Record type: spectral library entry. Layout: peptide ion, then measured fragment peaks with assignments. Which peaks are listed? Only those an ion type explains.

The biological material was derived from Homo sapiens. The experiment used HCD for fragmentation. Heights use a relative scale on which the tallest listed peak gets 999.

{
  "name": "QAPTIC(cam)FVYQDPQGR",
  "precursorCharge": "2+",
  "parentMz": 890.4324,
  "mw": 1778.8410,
  "productMz": [136.076, 171.114, 172.108, 175.119, 181.097, 182.092, 199.108, 200.104, 274.122, 381.177, 457.252, 472.225, 494.262, 511.289, 572.279, 700.335, 790.879, 791.376, 863.403, 881.421, 881.916, 962.466, 1109.536, 1269.580, 1382.632, 1383.644, 1483.694, 1580.723],
  "i": [67, 66, 98, 53, 202, 75, 97, 48, 51, 86, 999, 49, 76, 50, 76, 192, 173, 286, 450, 317, 650, 256, 239, 469, 63, 77, 61, 183],
  "ion": ["Y immonium", "PT-CO internal", "a2", "y1", "PT-H2O internal", "b2-H2O", "PT internal", "b2", "IC(cam) internal", "b4-NH3", "y4", "PTIC(cam) internal", "b5-NH3", "b5", "y5", "y6", "y13++", "y13++ 13C", "y7", "parent-H2O++", "parent-NH3++", "y8", "y9", "y10", "y11", "y11 13C", "y12", "y13"]
}
ID confidence: 99%